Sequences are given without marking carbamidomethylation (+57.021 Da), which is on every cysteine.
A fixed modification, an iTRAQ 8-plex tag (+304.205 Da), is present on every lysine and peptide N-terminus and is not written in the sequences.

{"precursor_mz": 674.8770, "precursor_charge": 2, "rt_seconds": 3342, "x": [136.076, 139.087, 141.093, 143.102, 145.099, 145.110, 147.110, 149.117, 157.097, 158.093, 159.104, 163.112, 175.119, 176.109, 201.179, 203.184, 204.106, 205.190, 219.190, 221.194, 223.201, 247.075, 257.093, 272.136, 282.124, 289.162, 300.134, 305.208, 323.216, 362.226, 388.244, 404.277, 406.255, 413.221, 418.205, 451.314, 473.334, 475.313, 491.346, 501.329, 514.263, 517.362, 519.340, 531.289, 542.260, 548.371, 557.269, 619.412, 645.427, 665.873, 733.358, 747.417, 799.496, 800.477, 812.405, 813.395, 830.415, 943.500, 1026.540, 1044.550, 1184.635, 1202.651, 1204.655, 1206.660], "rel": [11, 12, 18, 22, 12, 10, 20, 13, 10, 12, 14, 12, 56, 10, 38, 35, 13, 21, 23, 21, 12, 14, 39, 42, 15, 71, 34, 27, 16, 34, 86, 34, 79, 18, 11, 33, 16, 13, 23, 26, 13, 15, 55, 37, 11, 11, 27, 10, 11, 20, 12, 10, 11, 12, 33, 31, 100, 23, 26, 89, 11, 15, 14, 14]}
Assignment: TIPW(+15.99)LENR (prob. 0.80); TIP(+15.99)WLENR (prob. 0.10)
Precursor neutral mass: 1347.739 Da
Annotated peaks (first sequence): {"175.119": "y1", "289.162": "y2", "418.205": "y3", "531.289": "y4", "733.358": "y5", "830.415": "y6", "943.500": "y7", "519.340": "b2", "158.093": "y1-NH3", "272.136": "y2-NH3", "514.263": "y4-NH3", "812.405": "y6-H2O", "813.395": "y6-NH3", "501.329": "b2-H2O", "491.346": "a2", "665.873": "p-H2O²⁺", "413.221": "int(IPW(+15.99))", "542.260": "int(PW(+15.99)LE)"}

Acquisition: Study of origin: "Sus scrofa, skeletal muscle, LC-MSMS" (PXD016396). Sample: Sus scrofa domesticus. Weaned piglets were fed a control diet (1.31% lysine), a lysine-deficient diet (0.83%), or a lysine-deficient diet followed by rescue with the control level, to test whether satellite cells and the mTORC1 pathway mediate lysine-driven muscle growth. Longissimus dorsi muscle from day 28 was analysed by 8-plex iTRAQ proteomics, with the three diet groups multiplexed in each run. The sample: run type: fraction series; strain: Duroc x Landrace x Large White crossbred; material: longissimus dorsi skeletal muscle; multiplexed diets: control (1.31% lysine), lysine deficiency (0.83% lysine), lysine rescue, pooled reference; fraction: 8. Protease used: trypsin. Fragmentation: HCD; instrument: Orbitrap Fusion.